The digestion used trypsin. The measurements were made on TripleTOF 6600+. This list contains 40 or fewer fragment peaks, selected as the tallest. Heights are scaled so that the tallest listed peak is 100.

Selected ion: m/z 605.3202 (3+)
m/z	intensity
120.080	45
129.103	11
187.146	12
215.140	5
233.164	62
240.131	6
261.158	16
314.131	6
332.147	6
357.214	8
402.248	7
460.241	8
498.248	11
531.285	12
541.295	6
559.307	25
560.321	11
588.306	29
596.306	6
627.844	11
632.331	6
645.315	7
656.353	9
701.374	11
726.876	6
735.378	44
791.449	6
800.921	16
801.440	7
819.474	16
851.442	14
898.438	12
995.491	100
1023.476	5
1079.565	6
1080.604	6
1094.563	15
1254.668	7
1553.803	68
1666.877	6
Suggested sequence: FITTEKVPYFGEINR, 0.99
Calculated monoisotopic mass: 1812.9410 Da; Mass error: -1.2 ppm; Explained intensity: 74%; Cleavages seen: 10 of 14; Observed mass: 1812.939 Da; Stretches of unproven order: T4-K6, I13-R15
Labelled peaks: 120.080 imm. F | 215.140 internal IT | 233.164 a2 | 261.158 b2 | 314.131 internal TTE-H2O | 332.147 internal TTE | 357.214 internal EKV | 402.248 y3 | 460.241 internal TTEK | 498.248 y8++ | 531.285 y4 | 588.306 y5 | 726.876 y12++ | 735.378 y6 | 801.440 b7-H2O | 819.474 b7 | 898.438 y7 | 995.491 y8 | 1079.565 b9 | 1094.563 y9 | 1553.803 y13 | 1666.877 y14